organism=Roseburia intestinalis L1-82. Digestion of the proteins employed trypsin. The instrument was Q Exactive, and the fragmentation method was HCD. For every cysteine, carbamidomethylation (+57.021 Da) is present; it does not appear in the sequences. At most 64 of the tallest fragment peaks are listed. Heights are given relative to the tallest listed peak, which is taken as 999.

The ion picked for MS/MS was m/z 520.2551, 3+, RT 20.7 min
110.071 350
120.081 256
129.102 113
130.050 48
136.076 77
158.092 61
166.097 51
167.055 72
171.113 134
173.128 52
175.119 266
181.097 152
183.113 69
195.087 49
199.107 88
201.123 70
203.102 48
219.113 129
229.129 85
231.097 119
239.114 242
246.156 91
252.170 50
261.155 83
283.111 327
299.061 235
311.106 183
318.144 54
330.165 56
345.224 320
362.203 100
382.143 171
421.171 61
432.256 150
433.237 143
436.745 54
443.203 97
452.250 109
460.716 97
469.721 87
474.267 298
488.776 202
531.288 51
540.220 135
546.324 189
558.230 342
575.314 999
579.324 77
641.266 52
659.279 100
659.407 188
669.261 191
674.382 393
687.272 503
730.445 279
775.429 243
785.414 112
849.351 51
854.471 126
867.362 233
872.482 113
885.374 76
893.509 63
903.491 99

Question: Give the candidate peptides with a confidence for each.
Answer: HTGFDEPTVTEVAR
Assignment confidence: very strong, 99%
Lower-ranked matches: none

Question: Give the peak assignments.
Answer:
mz,ion
110.07,H immonium
120.08,F immonium
158.09,y1-NH3+
171.11,int(VA)
173.13,int(TV-CO)
175.12,y1+
181.10,int(PT-H2O)
183.11,int(TV-H2O)
199.11,int(PT)
201.12,int(TV)
203.10,int(TE-CO)
229.13,y2-NH3+
231.10,int(TE)
239.11,b2+
246.16,y2+
330.17,int(VTE)
345.22,y3+
421.17,int(TGFD)
436.75,y8++
443.20,b4+
474.27,y4+
540.22,b5-H2O+
558.23,b5+
575.31,y5+
659.28,a6+
669.26,b6-H2O+
674.38,y6+
687.27,b6+
775.43,y7+
854.47,y8-H2O+
867.36,b8-H2O+
872.48,y8+
885.37,b8+

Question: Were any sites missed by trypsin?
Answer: No missed cleavages.

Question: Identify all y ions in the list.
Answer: y1, y2, y3, y4, y5, y6, y7 and y8.

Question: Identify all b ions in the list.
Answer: b2, b4, b5, b6 and b8.

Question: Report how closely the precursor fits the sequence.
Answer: The computed m/z is 520.2547; the error is therefore +0.7 ppm.